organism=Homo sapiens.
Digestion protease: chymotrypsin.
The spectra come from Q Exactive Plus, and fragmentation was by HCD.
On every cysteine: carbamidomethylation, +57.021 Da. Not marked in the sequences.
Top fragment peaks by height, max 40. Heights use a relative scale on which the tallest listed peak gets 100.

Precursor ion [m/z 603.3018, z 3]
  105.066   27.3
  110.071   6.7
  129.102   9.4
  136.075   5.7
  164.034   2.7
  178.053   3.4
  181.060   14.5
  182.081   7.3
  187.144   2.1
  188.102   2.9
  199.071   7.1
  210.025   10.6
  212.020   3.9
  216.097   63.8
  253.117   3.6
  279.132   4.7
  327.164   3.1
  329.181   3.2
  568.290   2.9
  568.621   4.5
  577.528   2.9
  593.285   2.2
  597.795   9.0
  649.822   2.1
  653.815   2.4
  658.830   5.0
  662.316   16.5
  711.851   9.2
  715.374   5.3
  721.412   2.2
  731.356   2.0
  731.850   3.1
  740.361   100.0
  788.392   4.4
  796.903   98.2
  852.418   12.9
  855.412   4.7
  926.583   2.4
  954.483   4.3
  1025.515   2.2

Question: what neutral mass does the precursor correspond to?
1806.884 Da, i.e. (m/z − 1.00728) × 3.

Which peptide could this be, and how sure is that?
SQIGVENTEENRRLY
Confidence: high
Not ruled out: none close

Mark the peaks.
740.361: y12^2 | 796.903: y13^2 | 216.097: b2 | 662.316: y10^2 | 852.418: y14-NH3^2 | 711.851: y11^2 | 597.795: y9^2 | 182.081: y1 | 199.071: b2-NH3 | 136.075: immonium Y | 788.392: y13-NH3^2 | 329.181: b3 | 731.850: y12-NH3^2 | 188.102: a2 | 721.412: y5 | 731.356: y12-H2O^2

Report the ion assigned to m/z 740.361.
m/z 740.361 is due to y12^2, that is, the last 12 residues (GVENTEENRRLY), charge 2+.